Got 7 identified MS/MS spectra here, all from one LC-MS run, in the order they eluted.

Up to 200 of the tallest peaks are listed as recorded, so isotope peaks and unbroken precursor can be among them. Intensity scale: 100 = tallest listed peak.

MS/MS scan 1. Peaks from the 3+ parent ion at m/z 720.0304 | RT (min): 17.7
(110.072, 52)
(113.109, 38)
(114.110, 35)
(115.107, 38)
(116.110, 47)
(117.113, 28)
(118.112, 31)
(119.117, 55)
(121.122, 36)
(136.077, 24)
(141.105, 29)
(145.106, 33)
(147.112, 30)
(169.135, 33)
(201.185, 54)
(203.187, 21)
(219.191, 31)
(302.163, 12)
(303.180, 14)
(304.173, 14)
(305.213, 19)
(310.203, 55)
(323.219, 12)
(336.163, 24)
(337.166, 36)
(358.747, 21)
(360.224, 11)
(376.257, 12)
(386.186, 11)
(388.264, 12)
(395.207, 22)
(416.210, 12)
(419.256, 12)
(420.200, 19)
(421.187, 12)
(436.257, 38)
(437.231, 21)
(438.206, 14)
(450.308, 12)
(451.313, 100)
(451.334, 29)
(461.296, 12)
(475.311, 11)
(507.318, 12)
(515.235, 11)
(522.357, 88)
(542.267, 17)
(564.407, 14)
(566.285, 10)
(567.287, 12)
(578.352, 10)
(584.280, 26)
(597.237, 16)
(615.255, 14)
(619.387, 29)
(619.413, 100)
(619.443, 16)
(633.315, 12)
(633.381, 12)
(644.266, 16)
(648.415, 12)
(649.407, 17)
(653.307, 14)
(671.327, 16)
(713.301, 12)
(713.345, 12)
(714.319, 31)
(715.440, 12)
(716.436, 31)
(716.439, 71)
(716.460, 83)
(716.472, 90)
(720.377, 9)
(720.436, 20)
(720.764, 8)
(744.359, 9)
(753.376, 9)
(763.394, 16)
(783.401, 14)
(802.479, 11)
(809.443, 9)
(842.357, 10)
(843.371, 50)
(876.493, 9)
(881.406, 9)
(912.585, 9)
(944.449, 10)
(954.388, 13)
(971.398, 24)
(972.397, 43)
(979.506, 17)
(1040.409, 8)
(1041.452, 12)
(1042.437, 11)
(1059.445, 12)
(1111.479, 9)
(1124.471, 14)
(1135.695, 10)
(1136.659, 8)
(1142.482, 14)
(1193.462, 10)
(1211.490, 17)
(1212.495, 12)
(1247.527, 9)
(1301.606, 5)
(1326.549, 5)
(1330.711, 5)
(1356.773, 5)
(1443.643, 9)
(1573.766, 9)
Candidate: (+42.01)-GVHTFEEESTSPVPPAK(+304.21)
Confidence: secure
Other candidates: n/a
Elemental formula: C89[13C]7H148N23[15N]O32
Precursor mass error: -9.4 ppm
Peak assignments: {"110.072": "Imm-H", "113.109": "reporter", "114.110": "reporter", "115.107": "reporter", "116.110": "reporter", "117.113": "reporter", "118.112": "reporter", "119.117": "reporter", "121.122": "reporter", "305.213": "tag ion", "310.203": "y3 2+", "336.163": "b3", "451.313": "y1", "522.357": "y2", "584.280": "b5", "619.413": "y3", "716.460": "y4", "842.357": "b7", "912.585": "y6", "971.398": "b8", "1040.409": "b9-H2O"}

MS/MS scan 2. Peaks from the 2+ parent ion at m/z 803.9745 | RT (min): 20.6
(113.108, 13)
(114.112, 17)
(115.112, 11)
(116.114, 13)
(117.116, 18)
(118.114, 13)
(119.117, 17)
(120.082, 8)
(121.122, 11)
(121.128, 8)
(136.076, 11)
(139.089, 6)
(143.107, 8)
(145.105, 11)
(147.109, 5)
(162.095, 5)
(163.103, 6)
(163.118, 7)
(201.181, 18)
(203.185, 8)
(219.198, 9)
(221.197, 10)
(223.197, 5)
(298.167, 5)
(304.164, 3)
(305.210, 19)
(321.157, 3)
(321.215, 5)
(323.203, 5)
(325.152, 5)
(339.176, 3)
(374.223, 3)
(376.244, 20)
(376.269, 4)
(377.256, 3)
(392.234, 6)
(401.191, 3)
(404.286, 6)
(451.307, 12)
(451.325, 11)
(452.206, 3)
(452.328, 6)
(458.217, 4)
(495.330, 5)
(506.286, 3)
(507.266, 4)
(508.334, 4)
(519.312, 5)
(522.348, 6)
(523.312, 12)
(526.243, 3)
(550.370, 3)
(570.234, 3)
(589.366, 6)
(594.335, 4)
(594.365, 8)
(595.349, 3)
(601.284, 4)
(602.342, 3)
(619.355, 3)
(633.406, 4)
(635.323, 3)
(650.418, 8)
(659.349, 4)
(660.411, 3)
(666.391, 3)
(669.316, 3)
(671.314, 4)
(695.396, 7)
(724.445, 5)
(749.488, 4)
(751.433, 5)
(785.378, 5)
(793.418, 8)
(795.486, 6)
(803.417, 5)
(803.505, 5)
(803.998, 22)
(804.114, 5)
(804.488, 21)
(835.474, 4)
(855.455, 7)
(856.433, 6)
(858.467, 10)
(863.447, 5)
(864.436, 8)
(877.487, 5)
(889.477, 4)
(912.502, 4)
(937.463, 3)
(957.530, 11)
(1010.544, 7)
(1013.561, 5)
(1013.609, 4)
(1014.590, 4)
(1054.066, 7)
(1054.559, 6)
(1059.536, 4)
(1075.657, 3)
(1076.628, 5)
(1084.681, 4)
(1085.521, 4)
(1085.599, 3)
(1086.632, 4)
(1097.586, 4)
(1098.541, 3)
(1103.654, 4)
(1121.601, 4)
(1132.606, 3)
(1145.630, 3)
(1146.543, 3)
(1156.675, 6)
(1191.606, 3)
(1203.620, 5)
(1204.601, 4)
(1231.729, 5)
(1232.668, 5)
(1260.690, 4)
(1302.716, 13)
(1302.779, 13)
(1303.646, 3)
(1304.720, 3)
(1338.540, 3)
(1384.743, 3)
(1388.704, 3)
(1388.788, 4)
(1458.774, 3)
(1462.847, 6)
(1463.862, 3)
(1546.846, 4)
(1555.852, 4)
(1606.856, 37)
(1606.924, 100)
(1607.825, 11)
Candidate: (+304.21)-AFATYVQAK(+304.21)
Confidence: secure
Other candidates: n/a
Elemental formula: C61[13C]14H119N17[15N]2O19
Precursor mass error: +0.3 ppm
Peak assignments: {"113.108": "reporter", "114.112": "reporter", "115.112": "reporter", "116.114": "reporter", "117.116": "reporter", "118.114": "reporter", "119.117": "reporter", "121.122": "reporter", "136.076": "Imm-Y", "376.244": "b1", "451.325": "y1", "452.328": "y1 13C", "495.330": "a2", "522.348": "y2", "523.312": "b2", "594.365": "b3", "650.418": "y3", "695.396": "b4", "749.488": "y4", "858.467": "b5", "957.530": "b6", "1013.609": "y6", "1085.599": "b7"}

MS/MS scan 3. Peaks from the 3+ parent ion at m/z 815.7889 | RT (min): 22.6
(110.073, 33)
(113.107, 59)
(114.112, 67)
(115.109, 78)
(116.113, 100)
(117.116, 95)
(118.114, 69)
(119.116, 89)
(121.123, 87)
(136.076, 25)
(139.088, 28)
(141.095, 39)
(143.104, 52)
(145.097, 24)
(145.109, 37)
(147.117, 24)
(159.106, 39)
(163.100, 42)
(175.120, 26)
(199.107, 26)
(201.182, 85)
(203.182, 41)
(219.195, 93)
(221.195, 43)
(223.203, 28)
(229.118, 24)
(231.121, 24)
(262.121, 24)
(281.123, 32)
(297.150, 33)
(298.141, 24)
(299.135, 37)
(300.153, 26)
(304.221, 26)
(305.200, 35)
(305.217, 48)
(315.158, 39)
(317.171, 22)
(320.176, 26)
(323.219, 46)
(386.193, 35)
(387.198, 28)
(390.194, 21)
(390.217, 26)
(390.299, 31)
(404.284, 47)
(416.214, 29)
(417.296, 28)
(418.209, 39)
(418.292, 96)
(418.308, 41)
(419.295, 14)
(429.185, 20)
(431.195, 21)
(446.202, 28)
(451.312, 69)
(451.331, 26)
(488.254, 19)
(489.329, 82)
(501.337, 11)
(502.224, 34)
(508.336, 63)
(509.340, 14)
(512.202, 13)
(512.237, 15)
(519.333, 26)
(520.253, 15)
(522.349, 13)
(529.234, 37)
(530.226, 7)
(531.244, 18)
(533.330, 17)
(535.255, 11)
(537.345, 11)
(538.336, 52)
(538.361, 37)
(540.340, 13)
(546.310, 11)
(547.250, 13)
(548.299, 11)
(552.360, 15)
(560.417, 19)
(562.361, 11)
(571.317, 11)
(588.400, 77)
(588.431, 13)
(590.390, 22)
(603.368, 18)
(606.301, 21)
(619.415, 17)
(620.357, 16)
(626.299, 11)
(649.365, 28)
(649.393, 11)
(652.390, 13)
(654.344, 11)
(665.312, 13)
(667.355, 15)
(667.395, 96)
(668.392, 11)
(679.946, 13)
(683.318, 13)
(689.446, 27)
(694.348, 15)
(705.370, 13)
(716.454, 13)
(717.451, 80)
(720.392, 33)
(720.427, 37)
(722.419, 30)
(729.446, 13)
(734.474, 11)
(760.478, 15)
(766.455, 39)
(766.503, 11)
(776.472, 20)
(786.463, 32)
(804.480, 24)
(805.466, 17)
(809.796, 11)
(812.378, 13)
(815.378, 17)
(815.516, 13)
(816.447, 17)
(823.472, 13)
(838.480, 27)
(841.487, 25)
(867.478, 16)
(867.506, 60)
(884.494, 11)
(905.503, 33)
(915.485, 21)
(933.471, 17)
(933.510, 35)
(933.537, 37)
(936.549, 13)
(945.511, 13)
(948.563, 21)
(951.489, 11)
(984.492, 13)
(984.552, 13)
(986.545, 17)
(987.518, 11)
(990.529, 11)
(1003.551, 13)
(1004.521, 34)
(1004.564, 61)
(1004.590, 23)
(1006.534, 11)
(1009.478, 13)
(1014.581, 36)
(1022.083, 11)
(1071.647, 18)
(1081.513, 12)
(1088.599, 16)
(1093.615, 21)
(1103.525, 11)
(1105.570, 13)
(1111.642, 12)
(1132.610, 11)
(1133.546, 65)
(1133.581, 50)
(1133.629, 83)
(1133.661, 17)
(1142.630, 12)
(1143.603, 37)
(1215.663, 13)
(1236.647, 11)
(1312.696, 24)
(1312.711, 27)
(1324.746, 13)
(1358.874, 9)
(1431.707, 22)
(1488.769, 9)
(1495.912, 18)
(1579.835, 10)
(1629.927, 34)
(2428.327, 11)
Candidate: (+304.21)-IAVESEAEPSNFTVESK(+304.21)
Confidence: secure
Other candidates: n/a
Elemental formula: C93[13C]14H173N25[15N]2O37
Precursor mass error: +22.6 ppm
Source protein: Proton pump-interactor (Ahy_A10g046850, A0A445B0V3)
Protein's organism: Arachis hypogaea
Peak assignments: {"113.107": "reporter", "114.112": "reporter", "115.109": "reporter", "116.113": "reporter", "117.116": "reporter", "118.114": "reporter", "119.116": "reporter", "121.123": "reporter", "281.123": "internal-PSN-H2O", "298.141": "internal-AEP", "299.135": "internal-PSN", "300.153": "internal-AVE", "390.299": "a1", "418.292": "b1", "419.295": "b1 13C", "446.202": "internal-PSNF", "451.312": "y1", "489.329": "b2", "538.361": "y2", "547.250": "internal-PSNFT", "560.417": "a3", "588.400": "b3", "649.393": "y3-H2O", "667.395": "y3", "668.392": "y3 13C", "689.446": "a4", "717.451": "b4", "766.455": "y4", "786.463": "b5-H2O", "804.480": "b5", "867.506": "y5", "933.510": "b6", "986.545": "b7-H2O", "1004.564": "b7", "1014.581": "y6", "1133.581": "b8", "1215.663": "y8", "1312.711": "y9", "1431.707": "b11"}

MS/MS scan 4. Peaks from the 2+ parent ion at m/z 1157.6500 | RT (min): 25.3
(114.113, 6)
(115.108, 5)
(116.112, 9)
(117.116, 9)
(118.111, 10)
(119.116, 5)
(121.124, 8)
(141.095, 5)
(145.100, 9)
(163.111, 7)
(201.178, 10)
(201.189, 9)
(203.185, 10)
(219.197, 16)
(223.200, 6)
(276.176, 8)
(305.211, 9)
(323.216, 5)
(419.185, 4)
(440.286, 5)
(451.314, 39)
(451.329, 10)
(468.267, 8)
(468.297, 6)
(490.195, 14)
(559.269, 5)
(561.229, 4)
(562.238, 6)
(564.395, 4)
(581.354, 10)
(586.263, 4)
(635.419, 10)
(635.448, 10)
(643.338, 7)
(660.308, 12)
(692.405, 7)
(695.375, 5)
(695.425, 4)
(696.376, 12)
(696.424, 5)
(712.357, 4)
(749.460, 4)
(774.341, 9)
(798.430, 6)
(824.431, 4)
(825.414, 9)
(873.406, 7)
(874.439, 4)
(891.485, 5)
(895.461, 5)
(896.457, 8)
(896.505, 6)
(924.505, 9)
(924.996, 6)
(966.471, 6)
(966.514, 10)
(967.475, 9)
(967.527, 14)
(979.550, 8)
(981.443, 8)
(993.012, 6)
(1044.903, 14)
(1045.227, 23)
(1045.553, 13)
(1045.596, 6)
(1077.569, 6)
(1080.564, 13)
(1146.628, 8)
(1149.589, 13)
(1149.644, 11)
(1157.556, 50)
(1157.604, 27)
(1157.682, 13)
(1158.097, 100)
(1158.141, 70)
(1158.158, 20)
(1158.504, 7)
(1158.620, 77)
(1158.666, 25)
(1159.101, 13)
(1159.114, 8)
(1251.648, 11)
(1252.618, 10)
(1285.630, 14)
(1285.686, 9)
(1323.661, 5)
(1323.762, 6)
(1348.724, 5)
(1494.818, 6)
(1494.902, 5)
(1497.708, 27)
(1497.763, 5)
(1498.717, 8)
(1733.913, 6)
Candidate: (+304.21)-YLNEAALGDANQDAIK(+304.21)
Confidence: secure
Other candidates: n/a
Elemental formula: C87[13C]14H164N26[15N]2O33
Precursor mass error: +18.5 ppm
Source protein: Ribulose bisphosphate carboxylase/oxygenase activase, chloroplastic (Ahy_B07g087748, A0A444YCV9)
Protein's organism: Arachis hypogaea
Peak assignments: {"114.113": "reporter", "115.108": "reporter", "116.112": "reporter", "117.116": "reporter", "118.111": "reporter", "119.116": "reporter", "305.211": "tag ion", "440.286": "a1", "451.314": "y1", "468.267": "b1", "564.395": "y2", "581.354": "b2", "635.448": "y3", "824.431": "b4", "895.461": "b5", "966.514": "b6", "1045.596": "y7-H2O", "1251.648": "b9", "1348.724": "y10", "1733.913": "y14"}

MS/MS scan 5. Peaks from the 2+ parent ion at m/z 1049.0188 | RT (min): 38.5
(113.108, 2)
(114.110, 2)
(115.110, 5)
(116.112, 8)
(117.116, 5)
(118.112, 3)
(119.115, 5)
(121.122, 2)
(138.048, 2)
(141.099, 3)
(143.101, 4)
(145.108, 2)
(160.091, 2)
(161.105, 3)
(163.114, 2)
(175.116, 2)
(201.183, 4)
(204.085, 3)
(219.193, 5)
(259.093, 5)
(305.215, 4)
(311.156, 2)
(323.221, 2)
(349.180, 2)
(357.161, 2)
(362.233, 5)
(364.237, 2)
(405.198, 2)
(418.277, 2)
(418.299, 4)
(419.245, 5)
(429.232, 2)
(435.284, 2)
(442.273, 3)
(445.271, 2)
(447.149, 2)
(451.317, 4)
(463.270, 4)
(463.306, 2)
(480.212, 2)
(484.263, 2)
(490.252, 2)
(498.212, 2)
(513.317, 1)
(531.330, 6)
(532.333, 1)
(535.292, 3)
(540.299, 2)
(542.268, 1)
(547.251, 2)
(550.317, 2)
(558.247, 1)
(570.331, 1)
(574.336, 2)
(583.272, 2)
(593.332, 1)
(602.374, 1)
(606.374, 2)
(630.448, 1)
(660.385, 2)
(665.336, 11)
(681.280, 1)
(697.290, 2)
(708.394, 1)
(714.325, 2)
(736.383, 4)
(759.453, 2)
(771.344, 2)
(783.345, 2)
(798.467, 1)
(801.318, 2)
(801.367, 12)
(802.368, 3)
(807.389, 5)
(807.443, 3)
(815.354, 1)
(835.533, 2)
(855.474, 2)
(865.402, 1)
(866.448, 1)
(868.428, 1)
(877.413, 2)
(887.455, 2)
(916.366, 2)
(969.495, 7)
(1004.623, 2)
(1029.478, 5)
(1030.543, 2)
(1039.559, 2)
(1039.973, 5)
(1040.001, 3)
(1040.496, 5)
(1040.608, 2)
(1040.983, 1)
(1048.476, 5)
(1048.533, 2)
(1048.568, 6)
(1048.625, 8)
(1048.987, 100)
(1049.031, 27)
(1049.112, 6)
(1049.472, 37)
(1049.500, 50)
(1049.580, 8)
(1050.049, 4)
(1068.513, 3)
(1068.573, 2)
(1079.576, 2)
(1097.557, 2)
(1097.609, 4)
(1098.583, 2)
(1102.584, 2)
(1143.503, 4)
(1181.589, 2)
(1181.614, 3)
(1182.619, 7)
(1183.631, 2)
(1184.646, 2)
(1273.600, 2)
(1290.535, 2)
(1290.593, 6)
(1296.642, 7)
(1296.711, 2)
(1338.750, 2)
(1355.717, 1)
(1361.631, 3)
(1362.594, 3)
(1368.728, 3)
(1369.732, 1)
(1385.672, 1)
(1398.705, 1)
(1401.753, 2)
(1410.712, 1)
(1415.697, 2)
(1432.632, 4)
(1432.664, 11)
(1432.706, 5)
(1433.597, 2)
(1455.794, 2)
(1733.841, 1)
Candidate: (+304.21)-GTSDAAFNLDSMFSSSR
Confidence: secure
Other candidates: n/a
Elemental formula: C81[13C]7H137N24[15N]O32S
Precursor mass error: +21.1 ppm
Peak assignments: {"113.108": "reporter", "114.110": "reporter", "115.110": "reporter", "116.112": "reporter", "117.116": "reporter", "118.112": "reporter", "119.115": "reporter", "121.122": "reporter", "175.116": "y1", "305.215": "tag ion", "349.180": "y3", "362.233": "b1", "435.284": "a2", "445.271": "b2-H2O", "550.317": "b3", "665.336": "b4", "697.290": "y6-NH3", "714.325": "y6", "736.383": "b5", "783.345": "y7-H2O", "801.367": "y7", "802.368": "y7 13C", "916.366": "y8", "1029.478": "y9", "1040.001": "p-H2O 2+", "1040.496": "p-NH3 2+", "1068.513": "b8", "1143.503": "y10", "1181.614": "b9", "1290.593": "y11", "1296.642": "b10", "1361.631": "y12", "1432.664": "y13"}

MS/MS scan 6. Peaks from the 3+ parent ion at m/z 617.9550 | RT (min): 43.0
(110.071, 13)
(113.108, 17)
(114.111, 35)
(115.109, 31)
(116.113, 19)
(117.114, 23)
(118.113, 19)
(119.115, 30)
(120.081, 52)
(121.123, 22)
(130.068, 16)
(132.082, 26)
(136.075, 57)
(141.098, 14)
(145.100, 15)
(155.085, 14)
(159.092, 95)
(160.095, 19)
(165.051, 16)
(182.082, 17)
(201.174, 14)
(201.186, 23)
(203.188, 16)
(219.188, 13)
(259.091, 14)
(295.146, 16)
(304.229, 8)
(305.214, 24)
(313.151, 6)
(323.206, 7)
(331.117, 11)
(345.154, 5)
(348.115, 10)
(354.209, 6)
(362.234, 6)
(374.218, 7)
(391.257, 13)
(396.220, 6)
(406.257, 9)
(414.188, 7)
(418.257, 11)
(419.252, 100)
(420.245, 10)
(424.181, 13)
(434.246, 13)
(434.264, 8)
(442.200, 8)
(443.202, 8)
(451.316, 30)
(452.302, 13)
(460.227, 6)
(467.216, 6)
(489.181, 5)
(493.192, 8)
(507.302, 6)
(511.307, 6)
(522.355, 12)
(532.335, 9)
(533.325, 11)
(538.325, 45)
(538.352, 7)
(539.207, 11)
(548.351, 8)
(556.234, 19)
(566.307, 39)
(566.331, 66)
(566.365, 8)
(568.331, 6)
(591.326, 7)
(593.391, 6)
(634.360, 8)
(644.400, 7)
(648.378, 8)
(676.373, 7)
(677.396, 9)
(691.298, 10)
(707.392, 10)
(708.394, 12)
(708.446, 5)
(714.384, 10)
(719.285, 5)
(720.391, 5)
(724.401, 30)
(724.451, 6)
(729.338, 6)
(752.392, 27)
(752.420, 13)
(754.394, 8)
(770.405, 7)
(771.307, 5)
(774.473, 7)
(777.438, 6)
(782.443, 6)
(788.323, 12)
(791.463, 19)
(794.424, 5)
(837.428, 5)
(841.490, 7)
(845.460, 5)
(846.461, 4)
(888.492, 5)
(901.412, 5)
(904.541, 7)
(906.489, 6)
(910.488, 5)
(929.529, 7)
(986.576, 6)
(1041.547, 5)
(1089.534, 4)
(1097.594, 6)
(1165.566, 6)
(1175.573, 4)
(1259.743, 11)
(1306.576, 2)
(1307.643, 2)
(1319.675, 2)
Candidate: (+304.21)-NFWPGASENYSIY
Confidence: probable
Other candidates: n/a
Elemental formula: C80[13C]7H118N19[15N]O25
Precursor mass error: -18.9 ppm
Peak assignments: {"113.108": "reporter", "114.111": "reporter", "115.109": "reporter", "116.113": "reporter", "117.114": "reporter", "118.113": "reporter", "119.115": "reporter", "121.123": "reporter", "136.075": "Imm-Y", "159.092": "Imm-W", "160.095": "Imm-W 13C", "182.082": "y1", "305.214": "tag ion", "313.151": "internal-PGAS", "391.257": "a1", "419.252": "b1", "538.325": "a2", "566.331": "b2", "724.401": "a3", "752.392": "b3", "771.307": "y6-NH3", "906.489": "b5", "1175.573": "b8-H2O", "1307.643": "b9"}

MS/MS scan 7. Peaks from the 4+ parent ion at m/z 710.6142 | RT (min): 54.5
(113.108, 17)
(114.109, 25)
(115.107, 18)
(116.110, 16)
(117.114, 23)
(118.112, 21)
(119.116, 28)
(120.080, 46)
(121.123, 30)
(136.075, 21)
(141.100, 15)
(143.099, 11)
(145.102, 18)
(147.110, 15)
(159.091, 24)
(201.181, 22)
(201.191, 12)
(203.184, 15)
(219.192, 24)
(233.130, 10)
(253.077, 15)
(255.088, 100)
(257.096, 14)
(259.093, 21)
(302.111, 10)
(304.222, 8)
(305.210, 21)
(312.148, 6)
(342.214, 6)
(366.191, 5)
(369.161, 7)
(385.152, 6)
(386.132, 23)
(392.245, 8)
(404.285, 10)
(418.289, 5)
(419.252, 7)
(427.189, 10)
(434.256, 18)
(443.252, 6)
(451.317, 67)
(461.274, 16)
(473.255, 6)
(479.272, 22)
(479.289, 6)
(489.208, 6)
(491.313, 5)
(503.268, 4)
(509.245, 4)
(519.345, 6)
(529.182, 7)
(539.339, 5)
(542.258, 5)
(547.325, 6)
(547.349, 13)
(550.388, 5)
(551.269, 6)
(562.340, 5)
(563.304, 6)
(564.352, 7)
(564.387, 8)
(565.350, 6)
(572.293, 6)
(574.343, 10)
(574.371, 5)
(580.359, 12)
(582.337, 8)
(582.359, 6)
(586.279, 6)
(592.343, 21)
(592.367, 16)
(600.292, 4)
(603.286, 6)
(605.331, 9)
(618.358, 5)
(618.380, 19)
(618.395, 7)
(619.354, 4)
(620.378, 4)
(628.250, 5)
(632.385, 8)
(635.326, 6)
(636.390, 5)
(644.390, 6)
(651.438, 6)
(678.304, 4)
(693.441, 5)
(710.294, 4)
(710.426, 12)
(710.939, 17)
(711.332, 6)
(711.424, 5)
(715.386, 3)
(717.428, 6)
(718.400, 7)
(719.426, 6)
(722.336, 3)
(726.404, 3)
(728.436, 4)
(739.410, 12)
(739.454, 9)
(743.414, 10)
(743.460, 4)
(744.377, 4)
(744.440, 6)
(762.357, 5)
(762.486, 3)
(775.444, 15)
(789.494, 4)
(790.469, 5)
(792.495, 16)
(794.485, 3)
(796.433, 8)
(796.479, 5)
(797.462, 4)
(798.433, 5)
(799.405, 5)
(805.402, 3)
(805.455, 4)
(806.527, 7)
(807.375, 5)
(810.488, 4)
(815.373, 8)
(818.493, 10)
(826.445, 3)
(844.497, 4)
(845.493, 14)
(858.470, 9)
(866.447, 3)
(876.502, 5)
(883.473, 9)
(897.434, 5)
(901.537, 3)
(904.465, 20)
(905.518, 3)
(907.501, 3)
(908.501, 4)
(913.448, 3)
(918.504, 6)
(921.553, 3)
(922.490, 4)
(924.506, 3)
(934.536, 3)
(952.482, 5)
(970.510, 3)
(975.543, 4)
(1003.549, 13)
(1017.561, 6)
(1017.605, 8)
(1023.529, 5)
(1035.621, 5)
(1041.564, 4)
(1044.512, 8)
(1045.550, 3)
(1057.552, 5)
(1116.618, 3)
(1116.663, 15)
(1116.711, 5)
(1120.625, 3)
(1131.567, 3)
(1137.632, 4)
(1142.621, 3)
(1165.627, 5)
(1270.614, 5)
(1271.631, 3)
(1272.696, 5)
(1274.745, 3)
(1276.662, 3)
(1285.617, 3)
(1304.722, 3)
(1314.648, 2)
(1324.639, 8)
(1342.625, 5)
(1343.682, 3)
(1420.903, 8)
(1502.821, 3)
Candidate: (+304.21)-SSIFGSSAEDGLLNIWDYEK(+304.21)
Confidence: probable
Other candidates: n/a
Elemental formula: C114[13C]14H195N29[15N]2O41
Precursor mass error: -9.2 ppm
Peak assignments: {"113.108": "reporter", "114.109": "reporter", "115.107": "reporter", "116.110": "reporter", "117.114": "reporter", "118.112": "reporter", "119.116": "reporter", "121.123": "reporter", "136.075": "Imm-Y", "159.091": "Imm-W", "305.210": "tag ion", "392.245": "b1", "451.317": "y1", "461.274": "b2-H2O", "479.272": "b2", "562.340": "y2-H2O", "564.352": "a3", "574.343": "b3-H2O", "580.359": "y2", "592.367": "b3", "711.424": "a4", "726.404": "y3-NH3", "739.410": "b4", "743.414": "y3", "796.433": "b5", "883.473": "b6", "952.482": "b7-H2O", "970.510": "b7", "1023.529": "b8-H2O", "1044.512": "y5", "1285.617": "b10", "1324.639": "b11-H2O", "1342.625": "b11"}

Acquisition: The sample analysed here came from Arachis hypogaea. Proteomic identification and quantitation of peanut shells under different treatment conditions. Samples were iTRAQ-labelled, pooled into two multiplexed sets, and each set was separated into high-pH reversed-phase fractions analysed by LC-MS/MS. Conditions of this sample: run type: fraction series; material: shell; extract: high-pH reversed-phase peptide fraction; itraq channels: mixed treatment conditions. The protein sample was treated with trypsin for digestion. Acquisition was done on TripleTOF 5600.